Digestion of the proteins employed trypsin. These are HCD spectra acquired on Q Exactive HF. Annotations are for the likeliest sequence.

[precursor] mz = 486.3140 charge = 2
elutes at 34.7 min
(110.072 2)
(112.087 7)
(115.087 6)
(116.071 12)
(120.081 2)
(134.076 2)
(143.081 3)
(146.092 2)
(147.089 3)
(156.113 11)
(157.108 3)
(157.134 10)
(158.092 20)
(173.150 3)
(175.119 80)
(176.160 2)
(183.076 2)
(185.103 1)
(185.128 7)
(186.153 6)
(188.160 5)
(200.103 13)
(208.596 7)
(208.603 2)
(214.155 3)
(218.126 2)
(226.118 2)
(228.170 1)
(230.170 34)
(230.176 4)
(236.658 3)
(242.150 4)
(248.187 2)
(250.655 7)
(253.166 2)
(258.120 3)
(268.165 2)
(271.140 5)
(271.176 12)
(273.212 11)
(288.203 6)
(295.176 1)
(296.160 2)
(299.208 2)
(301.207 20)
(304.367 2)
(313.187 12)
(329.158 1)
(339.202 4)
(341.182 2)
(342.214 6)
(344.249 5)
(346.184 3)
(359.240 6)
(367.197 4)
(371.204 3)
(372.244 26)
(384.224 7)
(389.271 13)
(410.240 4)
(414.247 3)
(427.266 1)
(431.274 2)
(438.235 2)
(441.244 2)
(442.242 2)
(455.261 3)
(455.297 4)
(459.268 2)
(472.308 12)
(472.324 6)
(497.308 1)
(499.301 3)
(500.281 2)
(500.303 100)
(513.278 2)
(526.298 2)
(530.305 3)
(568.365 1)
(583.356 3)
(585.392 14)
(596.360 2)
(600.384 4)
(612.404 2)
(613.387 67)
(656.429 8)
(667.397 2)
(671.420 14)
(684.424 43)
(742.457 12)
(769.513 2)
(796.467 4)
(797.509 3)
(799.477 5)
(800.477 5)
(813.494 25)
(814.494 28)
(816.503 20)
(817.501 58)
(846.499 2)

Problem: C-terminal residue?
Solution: R, that is, arginine.

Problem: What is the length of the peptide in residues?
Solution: 7 residues long.

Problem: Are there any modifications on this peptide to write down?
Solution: Yes, this peptide carries a TMT 6/10/11-plex tag on the N-terminus.

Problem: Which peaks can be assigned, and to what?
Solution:
mz,ion
175.119,y1 +R
288.203,y2 +I
359.240,y3 +A
472.324,y4 +L
600.384,y5 +Q
671.420,y6 +A
301.207,b1 +(tmt)-A
372.244,b2 +A
500.303,b3 +Q
613.387,b4 +L
684.424,b5 +A
797.509,b6 +I
157.108,y1-H2O
158.092,y1-NH3
271.176,y2-NH3
342.214,y3-NH3
455.297,y4-NH3
583.356,y5-NH3
596.360,b4-NH3
667.397,b5-NH3
273.212,a1
344.249,a2
472.308,a3
585.392,a4
656.429,a5
769.513,a6
157.134,LA-CO internal
185.128,LA internal
200.103,AQ internal
214.155,QL-CO internal
242.150,QL internal
313.187,AQL internal
384.224,AQLA internal
112.087,imm R-NH3
230.170,tag ion

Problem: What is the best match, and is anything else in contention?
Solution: (tmt)-AAQLAIR - 0.99

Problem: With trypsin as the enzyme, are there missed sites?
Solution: None were missed.

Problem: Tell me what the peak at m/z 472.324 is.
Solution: m/z 472.324 is identified as y4, representing the last 4 residues (LAIR), charge 1+.

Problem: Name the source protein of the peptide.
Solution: Large ribosomal subunit protein eL32 (RPL32, P62910), residues 115 to 121.